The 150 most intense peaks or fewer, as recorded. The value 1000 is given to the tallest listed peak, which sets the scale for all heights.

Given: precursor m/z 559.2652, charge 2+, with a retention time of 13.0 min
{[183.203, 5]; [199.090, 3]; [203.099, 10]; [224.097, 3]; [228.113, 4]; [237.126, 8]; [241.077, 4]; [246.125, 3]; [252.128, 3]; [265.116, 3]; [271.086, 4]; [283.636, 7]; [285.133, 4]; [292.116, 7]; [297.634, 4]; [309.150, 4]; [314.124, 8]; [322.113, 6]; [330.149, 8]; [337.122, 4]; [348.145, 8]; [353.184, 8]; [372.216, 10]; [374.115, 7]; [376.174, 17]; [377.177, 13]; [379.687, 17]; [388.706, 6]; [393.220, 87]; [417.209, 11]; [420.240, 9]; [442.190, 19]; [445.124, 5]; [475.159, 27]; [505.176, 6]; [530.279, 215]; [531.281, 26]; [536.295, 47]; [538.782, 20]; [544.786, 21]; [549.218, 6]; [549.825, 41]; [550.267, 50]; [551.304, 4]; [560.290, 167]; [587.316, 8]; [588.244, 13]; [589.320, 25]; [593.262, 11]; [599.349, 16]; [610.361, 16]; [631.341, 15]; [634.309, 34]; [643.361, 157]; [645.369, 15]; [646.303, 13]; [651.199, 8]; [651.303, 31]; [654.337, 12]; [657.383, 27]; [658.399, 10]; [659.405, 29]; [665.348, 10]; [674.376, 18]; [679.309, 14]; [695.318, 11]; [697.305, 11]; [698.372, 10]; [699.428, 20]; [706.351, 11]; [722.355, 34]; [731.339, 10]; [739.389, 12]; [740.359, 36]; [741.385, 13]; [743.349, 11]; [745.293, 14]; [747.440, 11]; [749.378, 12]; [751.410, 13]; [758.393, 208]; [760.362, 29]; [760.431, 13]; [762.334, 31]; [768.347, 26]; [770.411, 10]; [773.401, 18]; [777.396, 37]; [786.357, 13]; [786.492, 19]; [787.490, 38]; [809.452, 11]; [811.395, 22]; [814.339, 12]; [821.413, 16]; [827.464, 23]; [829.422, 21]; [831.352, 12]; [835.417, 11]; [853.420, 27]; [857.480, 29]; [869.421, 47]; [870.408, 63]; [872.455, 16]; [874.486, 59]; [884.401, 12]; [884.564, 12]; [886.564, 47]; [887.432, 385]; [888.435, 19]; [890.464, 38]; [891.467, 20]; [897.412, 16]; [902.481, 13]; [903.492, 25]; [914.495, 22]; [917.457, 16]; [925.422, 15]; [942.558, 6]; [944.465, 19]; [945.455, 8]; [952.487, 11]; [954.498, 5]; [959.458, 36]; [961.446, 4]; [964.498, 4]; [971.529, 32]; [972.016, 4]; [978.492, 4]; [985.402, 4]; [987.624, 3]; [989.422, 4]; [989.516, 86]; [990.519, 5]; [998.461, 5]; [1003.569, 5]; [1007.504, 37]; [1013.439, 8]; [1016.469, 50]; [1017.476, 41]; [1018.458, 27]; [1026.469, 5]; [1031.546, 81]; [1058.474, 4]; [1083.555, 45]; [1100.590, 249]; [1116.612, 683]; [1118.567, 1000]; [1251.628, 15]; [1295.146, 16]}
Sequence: TEEDIHRAF - 99%
Modifications: none
Molecular formula: C48H72N14O17
Bond coverage: 6 of 8
From protein: Serpin B9 (SERPINB9, P50453)
Position in protein: 62-70
Precursor neutral mass: 1116.516 Da
Order taken from the database: R7-F9
Peak assignments: 203.10 -> a2, 374.12 -> int. EED, 393.22 -> y3, 475.16 -> b4, 530.28 -> y4, 531.28 -> y4 M+1, 588.24 -> b5, 643.36 -> y5, 758.39 -> y6, 869.42 -> y7-H2O, 870.41 -> y7-NH3, 887.43 -> y7, 888.44 -> y7 M+1, 998.46 -> y8-H2O, 1016.47 -> y8, 1017.48 -> y8 M+1
Probably co-isolated: EVLNRSKSW/2 at m/z 559.80, with 777.40 -> y6, 827.46 -> b7, 890.46 -> y7, 914.50 -> b8

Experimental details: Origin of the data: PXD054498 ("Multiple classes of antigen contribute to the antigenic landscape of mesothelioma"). The sample derives from Homo sapiens. Conditions of this sample: material: pleural effusion cells; clinical group: epithelioid malignant pleural mesothelioma; extract: HLA class I peptides (W6/32 immunoprecipitation). Prep note: protease digestion skipped. Spectra from Bruker Daltonics timsTOF series.